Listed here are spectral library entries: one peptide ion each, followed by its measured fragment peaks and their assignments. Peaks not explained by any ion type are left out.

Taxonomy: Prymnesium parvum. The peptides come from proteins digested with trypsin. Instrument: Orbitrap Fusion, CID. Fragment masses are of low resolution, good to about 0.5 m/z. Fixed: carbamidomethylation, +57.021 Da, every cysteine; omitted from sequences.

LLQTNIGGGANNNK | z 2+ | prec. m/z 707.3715
[227.11:46] "b2"
[261.17:46] "y2"
[355.24:67] "b3"
[375.10:59] "y3"
[438.34:39] "b4-H2O"
[456.26:61] "b4"
[489.26:162] "y4"
[552.26:69] "b5-H2O"
[553.33:100] "b5-NH3"
[560.30:47] "y5"
[570.32:121] "b5"
[594.29:232] "y12++"
[617.38:82] "y6"
[655.33:30] "a6"
[665.41:87] "b6-H2O"
[666.37:163] "b6-NH3"
[667.39:58] "b6-NH3 M+1"
[674.35:178] "y7"
[675.26:55] "y7 M+1"
[683.41:394] "b6"
[684.45:126] "b6 M+1"
[698.78:562] "parent-H2O++"
[714.38:60] "y8-NH3"
[722.37:32] "b7-H2O"
[723.40:53] "b7-NH3"
[731.35:999] "y8"
[732.35:277] "y8 M+1"
[740.39:62] "b7"
[780.41:45] "b8-NH3"
[844.48:246] "y9"
[845.47:100] "y9 M+1"
[908.53:37] "b10-NH3"
[925.46:65] "b10"
[1039.62:36] "b11"
[1059.57:245] "y11"
[1060.59:132] "y11 M+1"
[1187.59:56] "y12"
[1188.62:37] "y12 M+1"
[1267.66:28] "b13"
Confidence in the match: very strong